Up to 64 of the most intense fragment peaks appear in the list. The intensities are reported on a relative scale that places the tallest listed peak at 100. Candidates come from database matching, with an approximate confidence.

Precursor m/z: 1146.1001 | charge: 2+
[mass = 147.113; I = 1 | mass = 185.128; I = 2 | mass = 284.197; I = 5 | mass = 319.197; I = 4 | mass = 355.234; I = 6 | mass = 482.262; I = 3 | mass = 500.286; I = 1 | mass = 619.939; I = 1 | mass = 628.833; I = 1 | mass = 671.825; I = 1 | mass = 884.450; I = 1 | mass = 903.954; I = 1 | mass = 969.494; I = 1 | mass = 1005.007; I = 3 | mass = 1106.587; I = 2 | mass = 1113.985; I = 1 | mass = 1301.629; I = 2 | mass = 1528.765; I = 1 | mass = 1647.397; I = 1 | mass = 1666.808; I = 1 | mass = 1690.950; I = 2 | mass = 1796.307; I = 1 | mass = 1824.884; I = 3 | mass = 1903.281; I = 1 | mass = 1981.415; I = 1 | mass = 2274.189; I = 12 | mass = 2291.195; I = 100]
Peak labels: [(147.113, "y1"), (185.128, "b2"), (284.197, "b3"), (319.197, "y3"), (355.234, "b4"), (482.262, "y4"), (884.450, "y8"), (1106.587, "b11"), (1528.765, "y14"), (2291.195, "precursor")]
Proposed peptide: ALVAIGTHDLDTLSGPFTYTAK
Certainty: probable
Mods: none
Monoisotopic mass: 2290.1845 Da
Intensity explained: 77%
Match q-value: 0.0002
Species: Mus musculus

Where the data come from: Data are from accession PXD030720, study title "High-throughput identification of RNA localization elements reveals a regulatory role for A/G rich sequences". Sample from Mus musculus. Conditions of this sample: material: RNA pull-down eluate from differentiated neuronal cell lysate; extract: desthiobiotinylated RNA affinity purification. Digestion was done with trypsin. Instrument for these spectra: Q Exactive HF. Fragment peaks have been charge-reduced to 1+ wherever their charge could be determined.